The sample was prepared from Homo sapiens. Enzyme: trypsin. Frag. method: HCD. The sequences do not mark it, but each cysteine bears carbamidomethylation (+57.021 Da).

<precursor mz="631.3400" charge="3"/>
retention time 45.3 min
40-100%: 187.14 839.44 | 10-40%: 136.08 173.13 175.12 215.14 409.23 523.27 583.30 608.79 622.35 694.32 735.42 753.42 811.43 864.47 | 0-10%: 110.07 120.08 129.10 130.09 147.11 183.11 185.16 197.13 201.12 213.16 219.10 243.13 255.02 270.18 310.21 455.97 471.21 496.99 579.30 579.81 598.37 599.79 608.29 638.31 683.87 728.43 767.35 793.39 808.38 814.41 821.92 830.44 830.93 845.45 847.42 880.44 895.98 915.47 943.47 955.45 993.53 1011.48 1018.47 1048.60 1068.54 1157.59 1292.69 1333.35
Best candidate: TLGN(deam)GRPFAIELVNPHR
Est. probability: 0.99
Not ruled out: -
Mods: deamidation on N4; Calculated monoisotopic mass: 1891.0064 Da; Precursor mass error: -4.4 ppm; Matched intensity: 64%; Backbone bonds with an ion: 12 of 16; Protein match: tRNA pseudouridine synthase Pus10 (PUS10, Q3MIT2); Residues: 349-365; Protein's organism: Homo sapiens; Neutral mass: 1890.998 Da; Order not shown by the fragments: G3-N4, G5-R6, P7-F8, P15-H16
Identified fragments:
839.44 y15 2+
187.14 a2
753.42 y13 2+
215.14 b2
523.27 y4
409.23 y3
622.35 y5
175.12 y1
864.47 y7
735.42 y6
1157.59 b11
830.93 y15-NH3 2+
120.08 Imm-F
895.98 y16 2+
110.07 Imm-H
915.47 b9
243.13 int. IE
197.13 b2-H2O
830.44 y15-H2O 2+
1292.69 y11
1048.60 y9
579.30 b11 2+
185.16 int. LV-CO
213.16 int. LV